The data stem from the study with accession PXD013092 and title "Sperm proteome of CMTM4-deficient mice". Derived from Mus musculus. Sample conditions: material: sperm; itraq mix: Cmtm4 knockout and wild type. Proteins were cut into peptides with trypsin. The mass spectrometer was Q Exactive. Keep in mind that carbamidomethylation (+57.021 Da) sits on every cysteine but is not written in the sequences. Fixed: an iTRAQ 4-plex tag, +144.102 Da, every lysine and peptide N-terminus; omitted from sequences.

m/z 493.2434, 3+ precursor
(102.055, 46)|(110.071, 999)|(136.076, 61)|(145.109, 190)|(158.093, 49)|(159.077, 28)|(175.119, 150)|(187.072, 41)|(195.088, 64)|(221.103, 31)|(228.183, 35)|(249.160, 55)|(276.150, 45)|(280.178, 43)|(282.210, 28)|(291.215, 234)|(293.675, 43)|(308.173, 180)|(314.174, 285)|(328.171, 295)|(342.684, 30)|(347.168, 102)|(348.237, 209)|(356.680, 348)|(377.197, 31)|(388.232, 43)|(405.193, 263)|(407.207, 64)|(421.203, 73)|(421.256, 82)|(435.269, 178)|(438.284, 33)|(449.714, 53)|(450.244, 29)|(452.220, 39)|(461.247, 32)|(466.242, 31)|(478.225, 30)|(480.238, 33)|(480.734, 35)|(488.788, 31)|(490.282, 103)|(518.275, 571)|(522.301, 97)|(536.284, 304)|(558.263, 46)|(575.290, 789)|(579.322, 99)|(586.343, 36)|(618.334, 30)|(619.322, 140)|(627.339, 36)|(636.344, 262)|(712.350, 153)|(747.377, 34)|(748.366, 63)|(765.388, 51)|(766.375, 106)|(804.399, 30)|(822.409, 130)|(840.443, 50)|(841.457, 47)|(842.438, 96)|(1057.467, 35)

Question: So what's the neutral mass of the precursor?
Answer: 1476.708 Da. Working: subtract the proton mass 1.00728 from the m/z, then multiply by 3.

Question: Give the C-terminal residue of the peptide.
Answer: R, that is, arginine.

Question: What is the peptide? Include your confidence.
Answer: YIDTEHGGSQAR (confidence 99%)

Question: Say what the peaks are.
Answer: immonium E 102.055; immonium H 110.071; immonium Y 136.076; intact tag 145.109; y1-NH3 158.093; y1 175.119; int(HG) 195.088; a1 280.178; b1 308.173; y7(2+) 356.680; y8(2+) 421.203; b2 421.256; b6(2+) 452.220; y4 461.247; b7(2+) 480.734; b3 536.284; y6-NH3 558.263; y6 575.290; b4-H2O 619.322; y7 712.350; b5-H2O 748.366; b5 766.375; y10 1057.467